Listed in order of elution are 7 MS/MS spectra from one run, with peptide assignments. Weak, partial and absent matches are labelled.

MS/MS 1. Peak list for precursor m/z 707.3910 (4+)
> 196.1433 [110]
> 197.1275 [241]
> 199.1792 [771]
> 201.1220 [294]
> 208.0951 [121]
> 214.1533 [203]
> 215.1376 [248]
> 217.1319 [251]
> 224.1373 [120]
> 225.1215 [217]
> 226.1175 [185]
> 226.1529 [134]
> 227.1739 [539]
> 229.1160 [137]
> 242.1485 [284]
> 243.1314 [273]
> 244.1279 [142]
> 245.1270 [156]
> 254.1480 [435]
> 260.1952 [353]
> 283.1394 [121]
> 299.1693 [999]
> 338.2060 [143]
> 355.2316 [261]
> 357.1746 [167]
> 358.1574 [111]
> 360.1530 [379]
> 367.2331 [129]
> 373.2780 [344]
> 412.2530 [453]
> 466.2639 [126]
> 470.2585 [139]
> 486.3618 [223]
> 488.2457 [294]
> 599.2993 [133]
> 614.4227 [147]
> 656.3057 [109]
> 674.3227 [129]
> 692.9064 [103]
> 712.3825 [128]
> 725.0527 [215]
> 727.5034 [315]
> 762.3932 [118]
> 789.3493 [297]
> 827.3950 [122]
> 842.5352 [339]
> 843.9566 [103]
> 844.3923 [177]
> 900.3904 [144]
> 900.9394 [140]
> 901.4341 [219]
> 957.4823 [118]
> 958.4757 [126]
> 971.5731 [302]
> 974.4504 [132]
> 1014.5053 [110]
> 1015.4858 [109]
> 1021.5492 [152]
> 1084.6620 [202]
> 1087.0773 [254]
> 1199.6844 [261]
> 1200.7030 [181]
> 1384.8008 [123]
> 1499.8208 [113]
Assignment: [Carbamidomethyl]-LQLLEPFDKWDGKDLEDLQILIK (65%)
Observed mass: 2825.535 Da
Marked peaks:
260.1952 y(2)
373.2780 y(3)
486.3618 y(4)
614.4227 y(5)
727.5034 y(6)
842.5352 y(7)
971.5731 y(8)
1084.6620 y(9)
1199.6844 y(10)
1384.8008 y(12)
692.9064 y(12)^2
1499.8208 y(13)
1087.0773 y(18)^2
725.0527 y(18)^3
299.1693 b(2)
412.2530 b(3)
355.2316 int(QLL)
357.1746 int(DLQ)
358.1574 int(DLE)
360.1530 int(PFD)
470.2585 int(DLQI)
488.2457 int(PFDK)
674.3227 int(PFDKW)
789.3493 int(PFDKWD)

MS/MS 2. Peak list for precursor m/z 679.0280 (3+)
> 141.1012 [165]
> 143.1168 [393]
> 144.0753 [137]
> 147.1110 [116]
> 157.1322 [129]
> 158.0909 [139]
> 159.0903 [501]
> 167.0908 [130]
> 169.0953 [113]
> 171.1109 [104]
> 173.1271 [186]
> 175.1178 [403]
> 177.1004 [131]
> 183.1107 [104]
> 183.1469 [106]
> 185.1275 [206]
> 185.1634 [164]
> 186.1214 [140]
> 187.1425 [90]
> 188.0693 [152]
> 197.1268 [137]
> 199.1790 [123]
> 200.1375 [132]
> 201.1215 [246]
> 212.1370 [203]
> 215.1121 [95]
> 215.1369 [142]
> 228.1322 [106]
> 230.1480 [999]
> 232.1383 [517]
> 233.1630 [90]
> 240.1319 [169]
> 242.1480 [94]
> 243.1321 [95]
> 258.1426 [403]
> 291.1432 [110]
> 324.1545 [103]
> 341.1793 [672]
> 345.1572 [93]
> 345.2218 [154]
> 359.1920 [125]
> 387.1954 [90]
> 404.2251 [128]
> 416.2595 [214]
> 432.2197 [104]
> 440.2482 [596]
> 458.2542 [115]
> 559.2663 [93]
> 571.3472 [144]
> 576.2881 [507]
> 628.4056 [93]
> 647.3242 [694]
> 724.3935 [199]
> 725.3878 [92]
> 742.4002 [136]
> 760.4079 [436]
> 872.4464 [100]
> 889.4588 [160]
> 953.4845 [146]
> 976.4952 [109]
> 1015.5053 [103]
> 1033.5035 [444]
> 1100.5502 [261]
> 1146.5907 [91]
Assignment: [Carbamidomethyl]-SITVIGGGFLGSELAC[Carbamidomethyl]ALGR (75%)
Observed mass: 2034.062 Da
Marked peaks:
175.1178 y(1)
232.1383 y(2)
345.2218 y(3)
416.2595 y(4)
576.2881 y(5)
647.3242 y(6)
760.4079 y(7)
889.4588 y(8)
1033.5035 y(10)
1146.5907 y(11)
258.1426 b(2)
359.1920 b(3)
458.2542 b(4)
571.3472 b(5)
742.4002 b(8)
158.0909 y(1)-NH3
215.1121 y(2)-NH3
559.2663 y(5)-NH3
1015.5053 y(10)-H2O
240.1319 b(2)-H2O
341.1793 b(3)-H2O
440.2482 b(4)-H2O
724.3935 b(8)-H2O
230.1480 a(2)
143.1168 int(IG-CO)
157.1322 int(LA-CO)
171.1109 int(IG)
173.1271 int(TV-CO)
183.1107 int(TV-H2O)
185.1275 int(LA)
187.1425 int(IT-CO)
197.1268 int(IT-H2O)
201.1215 int(TV)
215.1369 int(IT)
228.1322 int(IGG)
242.1480 int(ALG)
243.1321 int(EL)
345.1572 int(LAC[Carbamidomethyl])

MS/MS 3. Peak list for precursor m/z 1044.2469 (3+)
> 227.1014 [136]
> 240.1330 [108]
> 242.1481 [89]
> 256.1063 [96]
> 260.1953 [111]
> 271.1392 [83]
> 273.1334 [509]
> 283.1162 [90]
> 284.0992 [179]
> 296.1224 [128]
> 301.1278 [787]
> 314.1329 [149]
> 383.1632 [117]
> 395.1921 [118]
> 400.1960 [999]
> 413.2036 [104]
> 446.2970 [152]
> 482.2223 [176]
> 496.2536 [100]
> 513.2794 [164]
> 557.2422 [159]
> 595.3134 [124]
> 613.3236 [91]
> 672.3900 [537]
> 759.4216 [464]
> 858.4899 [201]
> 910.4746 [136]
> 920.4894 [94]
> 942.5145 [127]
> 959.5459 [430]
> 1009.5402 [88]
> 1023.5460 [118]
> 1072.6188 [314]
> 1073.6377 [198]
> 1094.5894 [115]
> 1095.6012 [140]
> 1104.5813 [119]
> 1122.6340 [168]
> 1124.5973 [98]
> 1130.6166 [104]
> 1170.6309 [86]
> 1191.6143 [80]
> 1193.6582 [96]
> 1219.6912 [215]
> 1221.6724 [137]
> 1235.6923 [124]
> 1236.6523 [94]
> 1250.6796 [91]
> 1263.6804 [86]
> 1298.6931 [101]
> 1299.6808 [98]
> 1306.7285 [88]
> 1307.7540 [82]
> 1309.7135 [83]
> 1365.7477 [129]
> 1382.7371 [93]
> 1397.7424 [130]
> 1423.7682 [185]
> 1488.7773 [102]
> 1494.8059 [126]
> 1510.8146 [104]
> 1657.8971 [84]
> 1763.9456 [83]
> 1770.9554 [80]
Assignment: NWVLVEKARVYYIAGFFLTVSPESVLK picked at isotope +2 (99%)
Formula: C151H230N34O38
Observed mass: 3129.719 Da (M+2 peak)
Marked peaks:
260.1953 y(2)
446.2970 y(4)
672.3900 y(6)
759.4216 y(7)
858.4899 y(8)
1072.6188 y(10)
1219.6912 y(11)
1423.7682 y(13)
1494.8059 y(14)
1770.9554 y(16)
1130.6166 y(20)^2
301.1278 b(2)
400.1960 b(3)
513.2794 b(4)
942.5145 y(9)-NH3
1250.6796 y(22)-NH3^2
283.1162 b(2)-H2O
284.0992 b(2)-NH3
496.2536 b(4)-NH3
273.1334 a(2)
227.1014 int(PE)
242.1481 int(IAG)
296.1224 int(SPE-H2O)
314.1329 int(SPE)
413.2036 int(VSPE)

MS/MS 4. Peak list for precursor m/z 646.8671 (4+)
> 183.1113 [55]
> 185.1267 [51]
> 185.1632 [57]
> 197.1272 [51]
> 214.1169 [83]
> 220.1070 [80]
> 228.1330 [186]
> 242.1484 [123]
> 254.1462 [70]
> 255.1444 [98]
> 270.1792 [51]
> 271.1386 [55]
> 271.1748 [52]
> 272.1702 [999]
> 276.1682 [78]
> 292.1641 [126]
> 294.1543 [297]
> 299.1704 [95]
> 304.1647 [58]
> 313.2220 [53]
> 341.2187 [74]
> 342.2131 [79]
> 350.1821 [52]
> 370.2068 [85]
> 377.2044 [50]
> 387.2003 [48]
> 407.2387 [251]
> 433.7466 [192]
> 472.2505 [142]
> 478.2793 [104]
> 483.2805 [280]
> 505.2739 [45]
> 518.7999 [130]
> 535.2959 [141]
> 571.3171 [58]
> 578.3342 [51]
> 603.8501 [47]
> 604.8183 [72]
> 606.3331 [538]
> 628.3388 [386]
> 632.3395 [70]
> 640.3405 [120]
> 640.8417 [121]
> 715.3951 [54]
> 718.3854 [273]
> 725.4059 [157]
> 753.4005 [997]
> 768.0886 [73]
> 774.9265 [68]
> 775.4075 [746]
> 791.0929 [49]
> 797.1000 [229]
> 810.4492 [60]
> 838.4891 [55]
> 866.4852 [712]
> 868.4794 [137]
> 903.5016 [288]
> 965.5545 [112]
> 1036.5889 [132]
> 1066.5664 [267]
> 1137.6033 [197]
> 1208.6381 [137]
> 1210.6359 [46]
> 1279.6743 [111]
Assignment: [Carbamidomethyl]-VHIAGAFIVALGVAAAYKFGVAEPR (55%); or VH[Carbamidomethyl]IAGAFIVALGVAAAYKFGVAEPR (15%)
Observed mass: 2583.439 Da
Marked peaks, assuming the first:
272.1702 y(2)
472.2505 y(4)
571.3171 y(5)
628.3388 y(6)
775.4075 y(7)
903.5016 y(8)
1066.5664 y(9)
1137.6033 y(10)
1208.6381 y(11)
604.8183 y(11)^2
1279.6743 y(12)
640.3405 y(12)^2
718.3854 y(14)^2
774.9265 y(15)^2
810.4492 y(16)^2
294.1543 b(2)
407.2387 b(3)
478.2793 b(4)
535.2959 b(5)
606.3331 b(6)
753.4005 b(7)
377.2044 b(7)^2
866.4852 b(8)
433.7466 b(8)^2
965.5545 b(9)
483.2805 b(9)^2
1036.5889 b(10)
518.7999 b(10)^2
603.8501 b(12)^2
255.1444 y(2)-NH3
725.4059 a(7)
838.4891 a(8)
185.1267 int(IA)
214.1169 int(AAA)
228.1330 int(GVA)
242.1484 int(IAG)
270.1792 int(LGV)
276.1682 int(KF)
292.1641 int(YK)
299.1704 int(GVAA)
304.1647 int(FGV)
341.2187 int(VALG)
640.8417 y(12)^2 13C

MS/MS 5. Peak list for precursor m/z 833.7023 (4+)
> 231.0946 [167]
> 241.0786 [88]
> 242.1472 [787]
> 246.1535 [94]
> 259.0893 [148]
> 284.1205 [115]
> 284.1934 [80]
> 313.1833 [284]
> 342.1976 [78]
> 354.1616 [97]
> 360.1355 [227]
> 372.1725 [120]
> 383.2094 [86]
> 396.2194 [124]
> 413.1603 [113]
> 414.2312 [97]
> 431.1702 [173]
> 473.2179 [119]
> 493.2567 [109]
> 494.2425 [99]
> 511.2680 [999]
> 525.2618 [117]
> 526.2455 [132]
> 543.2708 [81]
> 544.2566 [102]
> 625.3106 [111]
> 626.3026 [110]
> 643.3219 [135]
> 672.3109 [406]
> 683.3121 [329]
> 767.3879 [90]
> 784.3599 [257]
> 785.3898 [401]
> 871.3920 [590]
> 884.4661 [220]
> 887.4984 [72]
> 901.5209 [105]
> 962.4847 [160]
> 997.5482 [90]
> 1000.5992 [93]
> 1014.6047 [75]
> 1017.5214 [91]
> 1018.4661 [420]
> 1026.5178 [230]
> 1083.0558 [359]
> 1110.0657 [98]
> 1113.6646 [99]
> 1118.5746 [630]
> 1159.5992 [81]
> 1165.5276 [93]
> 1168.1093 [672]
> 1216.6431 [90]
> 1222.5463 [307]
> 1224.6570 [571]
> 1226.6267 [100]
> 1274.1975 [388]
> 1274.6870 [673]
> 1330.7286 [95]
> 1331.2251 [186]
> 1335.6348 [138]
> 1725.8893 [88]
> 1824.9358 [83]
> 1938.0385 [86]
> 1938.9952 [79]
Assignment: [Carbamidomethyl]-LAATEEIVIVAIQYRLGVLGFFSTGDQHAR (70%)
Observed mass: 3330.780 Da
Marked peaks:
246.1535 y(2)
383.2094 y(3)
511.2680 y(4)
626.3026 y(5)
683.3121 y(6)
784.3599 y(7)
871.3920 y(8)
1018.4661 y(9)
1165.5276 y(10)
1222.5463 y(11)
1335.6348 y(12)
962.4847 y(17)^2
1026.5178 y(18)^2
1083.0558 y(19)^2
1118.5746 y(20)^2
1168.1093 y(21)^2
1224.6570 y(22)^2
1274.1975 y(23)^2
1330.7286 y(24)^2
887.4984 y(24)^3
242.1472 b(2)
313.1833 b(3)
414.2312 b(4)
543.2708 b(5)
672.3109 b(6)
785.3898 b(7)
884.4661 b(8)
997.5482 b(9)
1274.6870 b(23)^2
493.2567 y(4)-H2O
494.2425 y(4)-NH3
1017.5214 y(18)-H2O^2
1110.0657 y(20)-NH3^2
1159.5992 y(21)-NH3^2
396.2194 b(4)-H2O
525.2618 b(5)-H2O
767.3879 b(7)-H2O
231.0946 int(TE)
241.0786 int(EE-H2O)
259.0893 int(EE)
284.1934 int(IVA)
342.1976 int(EIV)
354.1616 int(EEI-H2O)
360.1355 int(TEE)
372.1725 int(EEI)
431.1702 int(ATEE)
473.2179 int(TEEI)
1331.2251 y(24)^2 13C

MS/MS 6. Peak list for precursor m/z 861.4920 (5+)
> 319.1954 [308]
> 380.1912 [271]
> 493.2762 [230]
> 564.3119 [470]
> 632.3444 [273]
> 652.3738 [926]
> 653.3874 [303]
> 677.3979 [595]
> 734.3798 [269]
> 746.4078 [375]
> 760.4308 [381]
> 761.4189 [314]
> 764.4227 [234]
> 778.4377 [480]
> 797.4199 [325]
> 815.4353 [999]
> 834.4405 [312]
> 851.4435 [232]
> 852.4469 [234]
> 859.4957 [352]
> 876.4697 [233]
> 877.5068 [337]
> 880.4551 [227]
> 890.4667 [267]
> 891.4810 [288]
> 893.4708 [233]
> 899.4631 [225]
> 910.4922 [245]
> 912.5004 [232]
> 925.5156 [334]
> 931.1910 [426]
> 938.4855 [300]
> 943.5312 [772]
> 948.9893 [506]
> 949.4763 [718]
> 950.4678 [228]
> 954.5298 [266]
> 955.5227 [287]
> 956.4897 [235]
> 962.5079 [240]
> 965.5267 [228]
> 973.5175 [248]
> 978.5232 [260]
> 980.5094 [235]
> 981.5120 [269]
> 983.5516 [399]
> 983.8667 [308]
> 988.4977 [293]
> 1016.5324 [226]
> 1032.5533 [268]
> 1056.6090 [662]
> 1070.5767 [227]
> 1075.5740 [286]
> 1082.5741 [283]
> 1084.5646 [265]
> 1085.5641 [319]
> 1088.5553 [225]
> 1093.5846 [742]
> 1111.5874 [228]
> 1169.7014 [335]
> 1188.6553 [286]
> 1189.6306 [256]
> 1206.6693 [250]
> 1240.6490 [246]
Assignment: LEHLAITVTDLFSAGTETTSTTLRYAILLLLKYPHVTAK picked at isotope +2 (45%); or LEHLAITVTDLFSAGTETTSTTLRYALLLLLKYPHVTAK picked at isotope +2 (45%)
Observed mass: 4302.424 Da (M+2 peak)
Marked peaks, assuming the first:
319.1954 y(3)
652.3738 y(6)
815.4353 y(7)
943.5312 y(8)
1056.6090 y(9)
1169.7014 y(10)
954.5298 y(26)^3
983.5516 y(27)^3
1032.5533 y(28)^3
380.1912 b(3)
493.2762 b(4)
564.3119 b(5)
677.3979 b(6)
778.4377 b(7)
877.5068 b(8)
1093.5846 b(10)
1206.6693 b(11)
950.4678 b(18)^2
1082.5741 b(30)^3
797.4199 y(7)-H2O
925.5156 y(8)-H2O
760.4308 b(7)-H2O
859.4957 b(8)-H2O
1075.5740 b(10)-H2O
1188.6553 b(11)-H2O

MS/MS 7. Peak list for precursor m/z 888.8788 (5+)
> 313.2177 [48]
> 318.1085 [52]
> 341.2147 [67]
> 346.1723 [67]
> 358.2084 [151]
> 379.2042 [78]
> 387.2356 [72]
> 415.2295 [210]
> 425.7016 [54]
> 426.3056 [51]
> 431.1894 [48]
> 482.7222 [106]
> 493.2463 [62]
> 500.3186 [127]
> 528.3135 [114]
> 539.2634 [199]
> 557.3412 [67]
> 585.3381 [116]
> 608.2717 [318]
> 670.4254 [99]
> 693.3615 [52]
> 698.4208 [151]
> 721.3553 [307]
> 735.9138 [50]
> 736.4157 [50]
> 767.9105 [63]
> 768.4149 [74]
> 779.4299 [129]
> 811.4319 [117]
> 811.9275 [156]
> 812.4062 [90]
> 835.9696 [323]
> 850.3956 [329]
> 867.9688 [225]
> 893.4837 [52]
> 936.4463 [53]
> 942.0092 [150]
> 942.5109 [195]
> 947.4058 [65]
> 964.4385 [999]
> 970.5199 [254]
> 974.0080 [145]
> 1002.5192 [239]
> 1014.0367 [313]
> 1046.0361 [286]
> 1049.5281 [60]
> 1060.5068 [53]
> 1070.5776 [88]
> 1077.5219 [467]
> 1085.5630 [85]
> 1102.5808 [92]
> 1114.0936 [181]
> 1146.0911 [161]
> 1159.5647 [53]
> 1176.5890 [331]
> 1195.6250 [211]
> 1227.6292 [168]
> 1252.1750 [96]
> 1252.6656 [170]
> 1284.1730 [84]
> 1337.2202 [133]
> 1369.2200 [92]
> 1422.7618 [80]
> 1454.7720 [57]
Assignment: [Carbamidomethyl]-AHLNDLENIVPFLGIGLLYSLSGPDLSTALM[Oxidation]HFRIFVGAR (65%); or AH[Carbamidomethyl]LNDLENIVPFLGIGLLYSLSGPDLSTALM[Oxidation]HFRIFVGAR (5%)
Observed mass: 4439.358 Da
Marked peaks, assuming the first:
767.9105 y(13)^2
811.4319 y(14)^2
867.9688 y(15)^2
974.0080 y(17)^2
1002.5192 y(18)^2
1046.0361 y(19)^2
1102.5808 y(20)^2
1146.0911 y(21)^2
1227.6292 y(22)^2
1284.1730 y(23)^2
1369.2200 y(25)^2
379.2042 b(3)
493.2463 b(4)
608.2717 b(5)
721.3553 b(6)
850.3956 b(7)
425.7016 b(7)^2
964.4385 b(8)
482.7222 b(8)^2
1077.5219 b(9)
539.2634 b(9)^2
1176.5890 b(10)
735.9138 y(13)-CH4SO^2
779.4299 y(14)-CH4SO^2
835.9696 y(15)-CH4SO^2
942.0092 y(17)-CH4SO^2
970.5199 y(18)-CH4SO^2
1014.0367 y(19)-CH4SO^2
1070.5776 y(20)-CH4SO^2
1114.0936 y(21)-CH4SO^2
1195.6250 y(22)-CH4SO^2
1337.2202 y(25)-CH4SO^2
947.4058 b(8)-NH3
1060.5068 b(9)-NH3
1159.5647 b(10)-NH3
693.3615 a(6)
936.4463 a(8)
1049.5281 a(9)
341.2147 int(LGIG)
358.2084 int(PFL)
415.2295 int(PFLG)
528.3135 int(PFLGI)
585.3381 int(PFLGIG)
736.4157 y(13)-CH4SO^2 13C
768.4149 y(13)^2 13C
811.9275 y(14)^2 13C
942.5109 y(17)-CH4SO^2 13C

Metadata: Peptides were generated by digestion with trypsin. Ion dissociation was performed by HCD.